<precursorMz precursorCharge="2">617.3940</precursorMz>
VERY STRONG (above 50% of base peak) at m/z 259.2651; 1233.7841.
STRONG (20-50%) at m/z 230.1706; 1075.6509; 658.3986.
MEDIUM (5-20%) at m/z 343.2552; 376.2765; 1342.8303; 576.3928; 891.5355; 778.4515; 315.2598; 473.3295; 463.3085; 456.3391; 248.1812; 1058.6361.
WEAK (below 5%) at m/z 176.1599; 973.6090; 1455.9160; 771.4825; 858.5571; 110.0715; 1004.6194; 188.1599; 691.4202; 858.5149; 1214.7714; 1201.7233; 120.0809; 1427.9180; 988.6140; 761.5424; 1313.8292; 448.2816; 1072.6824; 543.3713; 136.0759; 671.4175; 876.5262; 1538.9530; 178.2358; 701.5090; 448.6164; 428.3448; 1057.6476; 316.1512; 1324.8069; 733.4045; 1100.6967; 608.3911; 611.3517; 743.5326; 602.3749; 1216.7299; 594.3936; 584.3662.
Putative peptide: (tmt)-LLSDISK(tmt), firm
Formula: C50[13C]8H102N10[15N]2O16 | Error: -0.9 ppm | Intensity explained: 47% | Backbone bonds with an ion: 6 of 6
Annotation: precursor = 1233.7841 | whole tag = 230.1706 | b4 = 658.3986 | b1 = 343.2552 | y1 = 376.2765 | y3 = 576.3928 | y6 = 891.5355 | y5 = 778.4515 | a1 = 315.2598 | y2 = 463.3085 | b2 = 456.3391 | b5 = 771.4825 | y4 = 691.4202 | b6 = 858.5149 | b3 = 543.3713 | a2 = 428.3448 | internal LSD = 316.1512 | precursor-H2O(2+) = 608.3911

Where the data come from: In terms of species, the sample is from Bacillus subtilis PY79. Sample conditions: strain: PY79; material: mature spores; extract: high pH reversed-phase peptide fraction; fraction: 5. Digest: trypsin. Instrument used: Orbitrap Fusion.